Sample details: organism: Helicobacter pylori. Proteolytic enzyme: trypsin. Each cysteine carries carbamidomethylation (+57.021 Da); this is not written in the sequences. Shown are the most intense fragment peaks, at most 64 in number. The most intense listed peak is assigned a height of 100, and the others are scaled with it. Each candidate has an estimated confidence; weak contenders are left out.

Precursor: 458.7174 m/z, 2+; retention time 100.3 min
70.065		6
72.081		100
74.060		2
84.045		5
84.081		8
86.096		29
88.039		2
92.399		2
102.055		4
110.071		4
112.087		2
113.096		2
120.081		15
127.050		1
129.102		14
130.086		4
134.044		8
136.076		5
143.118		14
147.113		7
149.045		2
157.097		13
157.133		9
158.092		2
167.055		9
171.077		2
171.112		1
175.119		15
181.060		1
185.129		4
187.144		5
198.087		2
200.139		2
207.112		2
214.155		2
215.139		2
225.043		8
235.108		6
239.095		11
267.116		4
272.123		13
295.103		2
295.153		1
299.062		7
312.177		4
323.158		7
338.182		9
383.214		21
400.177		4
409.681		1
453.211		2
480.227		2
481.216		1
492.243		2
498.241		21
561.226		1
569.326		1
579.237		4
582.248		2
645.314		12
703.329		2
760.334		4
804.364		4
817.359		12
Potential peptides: {"VGDFN[Deamidated]AHR": 0.99}
Formula: C39H57N13O13
Explained intensity: 57%
Cleavages seen: 7 of 7
Protein match: Large ribosomal subunit protein bL17 (rplQ, P56042)
Protein positions: 57-64
Protein's organism: Helicobacter pylori
Neutral mass: 915.420 Da
Ion assignments: y1 175.12, y2 312.18, y3 383.21, y4 498.24, y5 645.31, y5^2 323.16, y6 760.33, y7 817.36, b2 157.10, b3 272.12, y1-NH3 158.09, y2-NH3 295.15, y4-H2O 480.23, y4-NH3 481.22, y7-H2O^2 400.18, a2 129.10, immonium V 72.08, immonium D 88.04, immonium H 110.07, immonium R-NH3 112.09, immonium F 120.08